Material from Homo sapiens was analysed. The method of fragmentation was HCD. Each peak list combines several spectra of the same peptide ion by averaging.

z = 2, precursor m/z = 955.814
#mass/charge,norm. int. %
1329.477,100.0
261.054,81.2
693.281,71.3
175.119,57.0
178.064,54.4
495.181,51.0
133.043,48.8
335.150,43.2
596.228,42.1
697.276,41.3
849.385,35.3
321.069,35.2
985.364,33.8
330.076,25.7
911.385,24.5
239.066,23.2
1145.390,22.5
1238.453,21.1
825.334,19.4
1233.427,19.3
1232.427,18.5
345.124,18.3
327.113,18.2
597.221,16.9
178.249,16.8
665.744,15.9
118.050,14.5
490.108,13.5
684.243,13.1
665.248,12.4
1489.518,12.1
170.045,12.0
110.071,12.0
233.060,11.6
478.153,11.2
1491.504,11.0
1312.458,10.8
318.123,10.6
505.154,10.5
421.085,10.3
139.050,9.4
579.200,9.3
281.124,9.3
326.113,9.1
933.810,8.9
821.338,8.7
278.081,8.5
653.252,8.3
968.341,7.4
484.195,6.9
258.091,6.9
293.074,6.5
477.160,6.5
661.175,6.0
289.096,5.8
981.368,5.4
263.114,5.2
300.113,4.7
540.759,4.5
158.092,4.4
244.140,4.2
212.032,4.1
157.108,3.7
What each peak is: 175.119 y1 +R; 335.150 y2 +C[+57.0215]; 495.181 y3 +C[+57.0215]; 596.228 y4 +T; 697.276 y5 +T; 825.334 y6 +Q; 985.364 y7 +C[+57.0215]; 1145.390 y8 +C[+57.0215]; 1232.427 y9 +S; 1329.477 y10 +P; 665.248 y10++; 1489.518 y11 +C[+57.0215]; 157.108 y1-H2O; 158.092 y1-NH3; 318.123 y2-NH3; 478.153 y3-NH3; 579.200 y4-NH3; 968.341 y7-NH3; 1312.458 y10-NH3; 258.091 internal-C[+57.0215]P; 289.096 internal-C[+57.0215]Q; 293.074 internal-C[+57.0215]C[+57.0215]-CO; 321.069 internal-C[+57.0215]C[+57.0215]; 327.113 internal-C[+57.0215]PS-H2O; 345.124 internal-C[+57.0215]PS; 505.154 internal-C[+57.0215]C[+57.0215]PS; 133.043 immonium C(cam); 665.744 y10++ isotope; 1233.427 y9 isotope
What it could be:
1. TC[+57.0215]C[+57.0215]C[+57.0215]PSC[+57.0215]C[+57.0215]QTTC[+57.0215]C[+57.0215]R (very strong)
Elemental formula: C66H111N25O27S7; Calculated mass: 1909.6126 Da; Explained intensity: 55%; Cleavages seen: 11 of 13; Protein: Keratin-associated protein 4-8 (KRTAP4-8, Q9BYQ9); Position in protein: 23-36